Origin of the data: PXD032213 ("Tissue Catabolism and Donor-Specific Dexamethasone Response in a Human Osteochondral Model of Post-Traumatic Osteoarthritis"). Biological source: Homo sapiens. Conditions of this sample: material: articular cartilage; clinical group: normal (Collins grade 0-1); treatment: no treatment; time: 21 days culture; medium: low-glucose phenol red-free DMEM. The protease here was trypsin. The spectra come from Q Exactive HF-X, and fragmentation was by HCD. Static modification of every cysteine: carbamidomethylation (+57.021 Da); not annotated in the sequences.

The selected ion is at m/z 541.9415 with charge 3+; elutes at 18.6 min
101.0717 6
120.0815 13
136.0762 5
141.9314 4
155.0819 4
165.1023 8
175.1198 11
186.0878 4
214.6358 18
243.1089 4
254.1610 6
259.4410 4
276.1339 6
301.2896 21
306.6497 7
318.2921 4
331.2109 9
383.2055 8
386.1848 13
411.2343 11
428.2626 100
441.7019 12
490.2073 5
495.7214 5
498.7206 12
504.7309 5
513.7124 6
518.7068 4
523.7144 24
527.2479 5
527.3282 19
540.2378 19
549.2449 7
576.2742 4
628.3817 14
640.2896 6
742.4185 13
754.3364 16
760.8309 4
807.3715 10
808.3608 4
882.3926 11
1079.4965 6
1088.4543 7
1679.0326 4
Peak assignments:
immonium Q 101.0717
int(PG) 155.0819
y1 175.1198
int(GQ) 186.0878
y4^2+ 214.6358
int(QN) 243.1089
b2 254.1610
y3 331.2109
b3 383.2055
y4-17 411.2343
y4 428.2626
b8^2+ 441.7019
b9-17^2+ 490.2073
b9^2+ 498.7206
y5 527.3282
b10-18^2+ 540.2378
b10^2+ 549.2449
y6 628.3817
b5 640.2896
y7 742.4185
b7 754.3364
b8 882.3926
Rank 1: PREPCGGQNTVPGVR, very strong, 99%
Modified residues: only the fixed ones | Theoretical neutral mass: 1622.7947 Da | Matched intensity: 64% | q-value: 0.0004 | Protein match: Hyaluronan and proteoglycan link protein 1 (HAPLN1, P10915) | Residues: 222-236 | Organism: Homo sapiens